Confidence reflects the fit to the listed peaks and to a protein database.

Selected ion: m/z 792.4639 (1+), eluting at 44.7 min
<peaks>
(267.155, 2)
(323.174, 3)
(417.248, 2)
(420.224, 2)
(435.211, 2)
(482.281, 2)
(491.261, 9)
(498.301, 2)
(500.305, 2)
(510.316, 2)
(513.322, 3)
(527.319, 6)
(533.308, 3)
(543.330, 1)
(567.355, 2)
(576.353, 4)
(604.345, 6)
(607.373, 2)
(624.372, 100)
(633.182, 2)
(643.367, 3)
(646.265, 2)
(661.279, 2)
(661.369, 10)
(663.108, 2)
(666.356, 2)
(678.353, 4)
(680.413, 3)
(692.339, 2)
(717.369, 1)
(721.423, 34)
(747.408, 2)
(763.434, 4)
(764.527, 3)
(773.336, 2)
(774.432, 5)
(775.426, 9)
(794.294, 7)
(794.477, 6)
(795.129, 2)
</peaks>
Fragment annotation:
527.319 y6
624.372 y7 +P
721.423 y8 +P
420.224 b5
491.261 b6 +A
604.345 b7 +L
661.369 b8 +G
576.353 a7
323.174 internal PPGA
533.308 internal PPPGAL
Suggested sequence: APPPGALGL (very strong)
Chemical formula: C37H61N9O10; Mass error: +3.1 ppm; Explained intensity: 69%; Cleavages seen: 7 of 8; Order not fixed by the main ion series: P4-G5

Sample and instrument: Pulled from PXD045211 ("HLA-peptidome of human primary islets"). The sample comes from Homo sapiens. Recorded for this sample: material: pancreatic islets; clinical group: non-diabetic donor; treatment: none (untreated); extract: HLA class I-bound peptides (W6/32 immunoprecipitation). The analysis was done without digesting the sample with a protease. The experiment used timsTOF SCP as its mass spectrometer.